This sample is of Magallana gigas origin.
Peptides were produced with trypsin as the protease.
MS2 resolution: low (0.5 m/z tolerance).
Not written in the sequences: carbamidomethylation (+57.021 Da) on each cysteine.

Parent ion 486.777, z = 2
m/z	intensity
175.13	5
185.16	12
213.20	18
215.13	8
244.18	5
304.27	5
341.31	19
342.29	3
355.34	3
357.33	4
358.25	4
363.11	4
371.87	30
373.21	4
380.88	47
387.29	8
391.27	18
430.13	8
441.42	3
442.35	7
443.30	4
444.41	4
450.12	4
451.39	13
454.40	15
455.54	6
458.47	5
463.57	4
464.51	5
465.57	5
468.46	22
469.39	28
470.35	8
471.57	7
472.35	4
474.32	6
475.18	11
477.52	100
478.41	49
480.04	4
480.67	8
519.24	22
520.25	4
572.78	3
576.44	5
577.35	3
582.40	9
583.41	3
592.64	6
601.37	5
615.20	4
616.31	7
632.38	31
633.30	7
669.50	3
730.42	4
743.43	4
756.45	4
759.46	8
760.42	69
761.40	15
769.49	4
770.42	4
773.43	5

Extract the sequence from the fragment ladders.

The uncharged mass of the precursor at m/z 486.777 (2+) is 971.539 Da.

y ladder, starting at 19.018 for water plus a proton, read from the C-terminus:
y1 175.13: +156.11 = R
y2 304.27: +129.14 = E
y3 391.27: +87.00 = S
y4 519.24: +127.97 = K/Q
y5 632.38: +113.14 = L/I
y6 760.42: +128.04 = K/Q
What is left from the last y ion to MH+: 212.13 = a gap that fits D + P, or L/I + V (order open)

The b-ion series, read from the N-terminus, with a start of 1.007 (one proton):
b2 213.20: +212.19 = a gap that fits D + P, or L/I + V (order open)
b3 341.31: +128.11 = K/Q
b4 454.40: +113.09 = L/I
b5 582.40: +128.00 = K/Q
b6 669.50: +87.10 = S
From the last b ion up to MH+ less water: 285.04 = a gap that fits E + R, or V + W (order open)

So far the sequence reads <212.19>(K/Q)L(K/Q)SER, with masses in place of the unread parts. Leu and Ile weigh the same, so both are written L.

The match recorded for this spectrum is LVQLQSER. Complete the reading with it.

- LV: calculated 212.152, observed 212.19
Its calculated mass is 971.540 Da, and the precursor gives 971.539.

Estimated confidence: 0.99
Peak annotations: prec-18^2+ at 477.52; y6 at 760.42; y6^2+ at 380.88; y5 at 632.38; y6-18^2+ at 371.87; y4 at 519.24; b3 at 341.31; y3 at 391.27; b2 at 213.20; b4 at 454.40; y6 M+1 at 761.40; a2 at 185.16; b5 at 582.40; y5 M+1 at 633.30; b4 M+1 at 455.54; y1 at 175.13; y2 at 304.27; y4 M+1 at 520.25; y3-18 at 373.21; y6-17 at 743.43; b5 M+1 at 583.41; b6 at 669.50